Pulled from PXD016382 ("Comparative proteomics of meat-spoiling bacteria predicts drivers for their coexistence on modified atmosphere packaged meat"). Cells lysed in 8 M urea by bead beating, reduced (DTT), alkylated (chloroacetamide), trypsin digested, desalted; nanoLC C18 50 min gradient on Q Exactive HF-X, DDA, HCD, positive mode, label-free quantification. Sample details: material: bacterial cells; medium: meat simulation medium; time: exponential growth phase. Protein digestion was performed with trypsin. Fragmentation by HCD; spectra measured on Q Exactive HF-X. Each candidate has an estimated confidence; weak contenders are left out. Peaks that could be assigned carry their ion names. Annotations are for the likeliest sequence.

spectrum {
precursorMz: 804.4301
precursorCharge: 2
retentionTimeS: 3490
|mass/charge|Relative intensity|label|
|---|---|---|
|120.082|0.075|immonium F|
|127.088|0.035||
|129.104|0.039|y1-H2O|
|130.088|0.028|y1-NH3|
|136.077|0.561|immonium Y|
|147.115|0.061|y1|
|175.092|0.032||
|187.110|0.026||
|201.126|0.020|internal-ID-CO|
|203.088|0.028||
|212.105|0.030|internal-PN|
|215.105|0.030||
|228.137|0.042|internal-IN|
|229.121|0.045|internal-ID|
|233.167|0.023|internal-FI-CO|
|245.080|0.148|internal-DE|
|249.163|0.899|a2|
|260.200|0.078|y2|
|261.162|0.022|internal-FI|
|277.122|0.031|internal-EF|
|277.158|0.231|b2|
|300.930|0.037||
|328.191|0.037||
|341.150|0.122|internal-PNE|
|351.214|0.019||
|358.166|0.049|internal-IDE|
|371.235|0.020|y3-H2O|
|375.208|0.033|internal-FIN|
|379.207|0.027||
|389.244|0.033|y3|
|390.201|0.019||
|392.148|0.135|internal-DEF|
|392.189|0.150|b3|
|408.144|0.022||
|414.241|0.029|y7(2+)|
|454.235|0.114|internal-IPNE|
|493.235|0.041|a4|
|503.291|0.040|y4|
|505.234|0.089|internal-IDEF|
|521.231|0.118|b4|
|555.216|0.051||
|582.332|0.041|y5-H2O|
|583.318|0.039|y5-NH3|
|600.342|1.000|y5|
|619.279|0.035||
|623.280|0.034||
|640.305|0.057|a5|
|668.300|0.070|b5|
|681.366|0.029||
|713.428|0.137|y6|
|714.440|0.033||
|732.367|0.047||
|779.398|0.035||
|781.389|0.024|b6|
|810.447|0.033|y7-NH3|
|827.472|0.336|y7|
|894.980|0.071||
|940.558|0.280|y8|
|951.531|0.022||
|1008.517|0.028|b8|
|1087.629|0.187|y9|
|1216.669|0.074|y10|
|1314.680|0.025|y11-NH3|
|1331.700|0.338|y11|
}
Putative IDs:
1. YIDEFINIPNELK (0.99)
Mods: none
Elemental formula: C75H114N16O23
Calculated monoisotopic mass: 1606.8243 Da
Precursor mass error: +13.3 ppm
Intensity explained: 90%
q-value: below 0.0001
Precursor neutral mass: 1606.846 Da